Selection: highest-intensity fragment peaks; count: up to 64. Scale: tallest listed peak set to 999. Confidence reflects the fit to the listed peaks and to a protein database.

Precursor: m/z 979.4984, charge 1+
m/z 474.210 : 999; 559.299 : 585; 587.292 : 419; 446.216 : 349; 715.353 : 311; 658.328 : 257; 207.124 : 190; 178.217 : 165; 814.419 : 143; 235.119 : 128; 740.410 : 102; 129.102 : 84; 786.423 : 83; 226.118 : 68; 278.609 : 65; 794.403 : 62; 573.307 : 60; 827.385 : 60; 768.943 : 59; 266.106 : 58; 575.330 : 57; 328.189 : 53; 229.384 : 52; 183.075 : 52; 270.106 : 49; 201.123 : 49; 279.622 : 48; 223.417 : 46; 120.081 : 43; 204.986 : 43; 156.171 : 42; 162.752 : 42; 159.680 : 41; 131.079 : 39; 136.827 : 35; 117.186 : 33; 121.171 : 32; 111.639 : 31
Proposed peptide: [Gln->pyro-Glu]-QQPHIAGVF, near certain, 99%
Mods: cyclisation to pyroglutamate on the N-terminus | Chemical formula: C46H66N12O12 | Bond coverage: 6 of 8 | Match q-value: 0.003 | Protein: Pumilio homolog 2 (PUM2, Q8TB72) | Location: 290-298 | Organism: Homo sapiens | Neutral mass: 978.491 Da | Residues the ladder does not order: Q1-Q2, P3-H4
Annotation:
ion	m/z
b4	474.210
a5	559.299
b5	587.292
a4	446.216
b7	715.353
b6	658.328
PH-CO internal	207.124
b8	814.419
PH internal	235.119
y7	740.410
a8	786.423
QP internal	226.118
PHIAGV internal	575.330
immonium F	120.081

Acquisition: The sample under study is from Homo sapiens. Sample details: extract: HLA-I bound peptides (immunoprecipitation). Note that the peptides were measured with no protease digestion. Fragmentation by HCD; spectra measured on Orbitrap Fusion Lumos.